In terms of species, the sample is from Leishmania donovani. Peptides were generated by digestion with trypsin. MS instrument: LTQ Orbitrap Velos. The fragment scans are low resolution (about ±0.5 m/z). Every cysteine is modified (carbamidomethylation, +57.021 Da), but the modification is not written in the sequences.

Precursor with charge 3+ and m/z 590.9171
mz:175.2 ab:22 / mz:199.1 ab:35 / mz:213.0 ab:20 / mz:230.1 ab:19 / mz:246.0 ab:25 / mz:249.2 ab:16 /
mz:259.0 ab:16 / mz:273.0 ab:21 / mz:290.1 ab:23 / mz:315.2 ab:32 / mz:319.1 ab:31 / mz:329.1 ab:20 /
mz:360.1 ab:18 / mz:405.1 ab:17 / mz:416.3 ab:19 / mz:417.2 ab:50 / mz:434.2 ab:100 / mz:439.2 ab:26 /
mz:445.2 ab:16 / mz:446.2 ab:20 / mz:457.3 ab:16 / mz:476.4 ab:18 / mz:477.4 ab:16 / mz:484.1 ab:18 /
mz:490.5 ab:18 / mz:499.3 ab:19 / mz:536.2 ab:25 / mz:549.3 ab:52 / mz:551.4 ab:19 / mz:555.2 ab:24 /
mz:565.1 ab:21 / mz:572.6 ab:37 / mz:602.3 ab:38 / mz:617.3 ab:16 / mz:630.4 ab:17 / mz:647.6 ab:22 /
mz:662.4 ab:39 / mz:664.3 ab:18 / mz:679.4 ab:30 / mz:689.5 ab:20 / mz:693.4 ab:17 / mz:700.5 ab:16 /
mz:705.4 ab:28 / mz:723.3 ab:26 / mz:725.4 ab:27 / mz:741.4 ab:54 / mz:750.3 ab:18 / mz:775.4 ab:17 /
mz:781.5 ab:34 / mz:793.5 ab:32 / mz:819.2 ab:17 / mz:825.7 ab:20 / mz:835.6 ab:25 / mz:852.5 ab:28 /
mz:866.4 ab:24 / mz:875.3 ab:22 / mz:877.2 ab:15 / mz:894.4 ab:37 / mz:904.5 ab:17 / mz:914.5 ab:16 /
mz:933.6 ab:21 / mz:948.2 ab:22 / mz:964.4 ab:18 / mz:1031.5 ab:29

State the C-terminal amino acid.
R, that is, arginine.

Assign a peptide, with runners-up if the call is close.
CEDGMFHTMLDGTTR
Est. probability: 99%

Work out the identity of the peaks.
{"y1": 175.2, "b2": 290.1, "b3": 405.1, "y4-H2O": 416.3, "y4-NH3": 417.2, "y4": 434.2, "y5": 549.3, "b9++": 555.2, "a5": 565.1, "y6": 662.4, "y13++": 741.4, "y7": 793.5, "b7": 877.2, "y8": 894.4, "y9": 1031.5}

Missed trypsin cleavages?
Count: 0.

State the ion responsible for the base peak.
It is y4 at m/z 434.2: the last 4 residues (GTTR), charge 1+.

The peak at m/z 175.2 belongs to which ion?
The signal at m/z 175.2 corresponds to y1, namely the last residue (R), charge 1+.

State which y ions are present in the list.
y1, y4, y5, y6, y7, y8, y9 and y13.